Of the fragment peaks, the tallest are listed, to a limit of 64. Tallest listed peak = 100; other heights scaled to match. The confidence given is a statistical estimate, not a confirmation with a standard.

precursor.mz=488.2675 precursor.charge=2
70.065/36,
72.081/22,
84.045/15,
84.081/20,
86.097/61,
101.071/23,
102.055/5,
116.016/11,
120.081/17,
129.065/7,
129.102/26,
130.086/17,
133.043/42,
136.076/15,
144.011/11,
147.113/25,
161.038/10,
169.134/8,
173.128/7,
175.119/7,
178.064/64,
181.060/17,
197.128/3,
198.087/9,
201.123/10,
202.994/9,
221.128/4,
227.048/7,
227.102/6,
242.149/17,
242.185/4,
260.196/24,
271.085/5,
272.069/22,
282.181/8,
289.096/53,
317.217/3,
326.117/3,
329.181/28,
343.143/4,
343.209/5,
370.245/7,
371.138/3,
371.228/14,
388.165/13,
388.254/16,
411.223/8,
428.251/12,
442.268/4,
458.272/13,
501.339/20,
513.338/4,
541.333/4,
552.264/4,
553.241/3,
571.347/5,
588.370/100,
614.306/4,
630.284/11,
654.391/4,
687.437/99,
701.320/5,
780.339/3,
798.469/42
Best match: C[Carbamidomethyl]QVSLQLK
Assignment confidence: confident
PTMs: carbamidomethylation on C1
Elemental formula: C41H74N12O13S
Monoisotopic mass: 974.5219 Da
Precursor mass error: -1.5 ppm
Share of listed intensity explained: 69%
Bonds covered: 6 of 7
Observed mass: 974.520 Da
Annotated peaks:
- 588.370: y5
- 687.437: y6
- 86.097: immonium L/I
- 289.096: b2
- 133.043: a1
- 798.469: y7-NH3
- 329.181: SLQ internal
- 129.102: y1-H2O
- 147.113: y1
- 260.196: y2
- 101.071: immonium Q
- 72.081: immonium V
- 272.069: b2-NH3
- 84.081: immonium K-NH3
- 501.339: y4
- 242.149: LQ internal
- 130.086: y1-NH3
- 388.254: y3
- 84.045: immonium Q-NH3
- 371.228: y3-NH3
- 388.165: b3
- 428.251: QVSL internal
- 201.123: SL internal
- 370.245: y3-H2O
- 173.128: SL-CO internal
- 271.085: b2-H2O
- 571.347: y5-NH3
- 242.185: y2-H2O
- 442.268: SLQL internal
- 371.138: b3-NH3

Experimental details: The sample is from Schistosoma mansoni. Proteins were digested with trypsin. Acquisition was done on Q Exactive HF.